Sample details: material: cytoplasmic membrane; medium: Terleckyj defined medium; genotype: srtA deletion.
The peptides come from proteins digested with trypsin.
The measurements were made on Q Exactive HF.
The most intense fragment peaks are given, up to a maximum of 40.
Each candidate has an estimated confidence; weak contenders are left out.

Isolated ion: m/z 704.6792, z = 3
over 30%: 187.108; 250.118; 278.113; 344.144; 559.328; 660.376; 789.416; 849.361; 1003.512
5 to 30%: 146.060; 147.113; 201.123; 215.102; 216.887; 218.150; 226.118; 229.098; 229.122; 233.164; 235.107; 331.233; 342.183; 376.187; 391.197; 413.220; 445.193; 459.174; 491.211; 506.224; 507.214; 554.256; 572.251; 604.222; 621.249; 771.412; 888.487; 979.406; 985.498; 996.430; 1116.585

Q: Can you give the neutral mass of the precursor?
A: 2111.016 Da, calculated as (m/z − 1.00728) × 3.

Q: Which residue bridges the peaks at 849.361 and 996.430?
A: Between the peaks lies a gap of 147.069, matching phenylalanine (F), for which the residue mass is 147.068.

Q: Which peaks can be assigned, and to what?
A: 147.113 = y(1), 218.150 = y(2), 331.233 = y(3), 559.328 = y(5), 660.376 = y(6), 789.416 = y(7), 888.487 = y(8), 1003.512 = y(9), 278.113 = b(2), 391.197 = b(3), 506.224 = b(4), 621.249 = b(5), 849.361 = b(7), 996.430 = b(8), 201.123 = y(2)-NH3, 771.412 = y(7)-H2O, 985.498 = y(9)-H2O, 604.222 = b(5)-NH3, 979.406 = b(8)-NH3, 250.118 = a(2), 187.108 = internal DV-CO, 215.102 = internal DV, 229.098 = internal PM, 342.183 = internal PML, 344.144 = internal LDD, 376.187 = internal LDF, 413.220 = internal PMLA, 445.193 = internal DVET, 459.174 = internal DDLD, 491.211 = internal DLDF

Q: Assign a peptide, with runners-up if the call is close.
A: NYLDDLDFIDVETPMLAK
Conf.: 0.99
Not ruled out: -